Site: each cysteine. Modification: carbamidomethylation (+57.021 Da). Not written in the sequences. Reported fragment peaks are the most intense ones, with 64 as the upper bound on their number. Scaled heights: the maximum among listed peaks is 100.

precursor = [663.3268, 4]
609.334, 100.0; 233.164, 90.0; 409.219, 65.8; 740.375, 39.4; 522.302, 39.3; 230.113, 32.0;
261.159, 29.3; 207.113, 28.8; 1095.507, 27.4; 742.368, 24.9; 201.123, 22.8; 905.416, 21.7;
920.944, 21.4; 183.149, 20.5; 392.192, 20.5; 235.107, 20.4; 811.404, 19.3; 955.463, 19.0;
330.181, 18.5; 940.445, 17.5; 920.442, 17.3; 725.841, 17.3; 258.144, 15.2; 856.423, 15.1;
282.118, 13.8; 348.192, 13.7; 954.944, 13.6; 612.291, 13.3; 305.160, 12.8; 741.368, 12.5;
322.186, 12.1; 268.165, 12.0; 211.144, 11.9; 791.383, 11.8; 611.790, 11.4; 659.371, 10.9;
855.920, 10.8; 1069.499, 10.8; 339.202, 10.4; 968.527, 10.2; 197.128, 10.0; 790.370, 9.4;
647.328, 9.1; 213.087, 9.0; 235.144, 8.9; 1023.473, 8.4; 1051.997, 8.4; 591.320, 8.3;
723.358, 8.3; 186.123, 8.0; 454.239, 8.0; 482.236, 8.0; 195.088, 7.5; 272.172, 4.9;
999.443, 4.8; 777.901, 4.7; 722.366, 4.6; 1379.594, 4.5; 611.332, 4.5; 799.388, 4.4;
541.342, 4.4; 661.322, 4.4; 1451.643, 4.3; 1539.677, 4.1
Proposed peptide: LFSISGHVNRPCNVEEAMSISFR
Posterior probability: 99%
Error: -0.4 ppm
Explained intensity: 70%
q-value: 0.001
Stretches of unproven order: L1-F2, N9-R10, P11-V14, F22-R23
Ion assignments:
195.088	int. GH
201.123	int. SI
207.113	int. FS-CO
233.164	a2
235.107	int. FS
258.144	int. ISG
261.159	b2
282.118	int. SGH
305.160	y2-NH3
322.186	y2
330.181	b3-H2O
348.192	b3
392.192	y3-NH3
409.219	y3
522.302	y4
591.320	y5-H2O
609.334	y5
722.366	y6-H2O
723.358	y6-NH3
740.375	y6
811.404	y7
855.920	b15++
856.423	b15++ isotope
905.416	y15++
920.442	b16++
920.944	b16++ isotope
940.445	y8
954.944	y16++
1023.473	y17++
1051.997	y18++
1069.499	y9
1095.507	y19++
1539.677	y13

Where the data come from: Proteins were proteolysed with trypsin. Fragmentation: HCD; instrument: Q Exactive Plus.